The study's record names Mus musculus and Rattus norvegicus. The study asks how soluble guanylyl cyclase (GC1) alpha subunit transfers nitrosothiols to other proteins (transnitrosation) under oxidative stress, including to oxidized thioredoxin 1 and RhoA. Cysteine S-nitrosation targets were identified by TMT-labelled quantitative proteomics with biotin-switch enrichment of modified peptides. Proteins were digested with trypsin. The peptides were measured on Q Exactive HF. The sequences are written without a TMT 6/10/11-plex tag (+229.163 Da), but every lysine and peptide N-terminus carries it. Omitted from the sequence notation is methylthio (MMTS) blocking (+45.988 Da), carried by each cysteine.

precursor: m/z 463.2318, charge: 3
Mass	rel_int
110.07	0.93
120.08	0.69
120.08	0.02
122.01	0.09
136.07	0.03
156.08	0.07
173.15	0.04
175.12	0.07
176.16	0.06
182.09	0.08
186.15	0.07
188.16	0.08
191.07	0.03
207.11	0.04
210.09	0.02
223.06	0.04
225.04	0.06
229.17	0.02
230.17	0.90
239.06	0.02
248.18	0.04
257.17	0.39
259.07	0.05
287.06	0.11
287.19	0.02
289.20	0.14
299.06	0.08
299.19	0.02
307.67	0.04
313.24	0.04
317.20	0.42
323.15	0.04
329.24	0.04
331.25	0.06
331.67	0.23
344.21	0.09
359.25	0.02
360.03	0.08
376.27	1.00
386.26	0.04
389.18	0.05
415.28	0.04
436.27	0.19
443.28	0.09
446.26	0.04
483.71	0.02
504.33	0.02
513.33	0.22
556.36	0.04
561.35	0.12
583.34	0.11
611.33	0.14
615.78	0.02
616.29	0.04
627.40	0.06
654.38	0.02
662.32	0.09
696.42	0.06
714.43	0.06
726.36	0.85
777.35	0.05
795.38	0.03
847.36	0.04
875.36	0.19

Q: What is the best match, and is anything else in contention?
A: SFFDCHK - firm, 99%

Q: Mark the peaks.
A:
376.27,y1
110.07,imm H
230.17,cleaved tag
726.36,b4
120.08,imm F
317.20,b1
257.17,y2^2+
331.67,y3^2+
513.33,y2
875.36,b5
436.27,a2
611.33,b3
289.20,a1
287.06,int CH
583.34,a3
662.32,y3
259.07,int CH-28
389.18,y4^2+
777.35,y4
446.26,b2-18
847.36,a5
323.15,y3-17^2+
359.25,y1-17

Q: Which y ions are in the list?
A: y1, y2, y3 and y4.

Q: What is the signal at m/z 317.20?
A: The peak at m/z 317.20 is b1: the first residue (S), charge 1+.

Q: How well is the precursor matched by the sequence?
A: m/z calculated: 463.2349. Resulting error: -6.8 ppm.

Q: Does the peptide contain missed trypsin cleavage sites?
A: None were missed.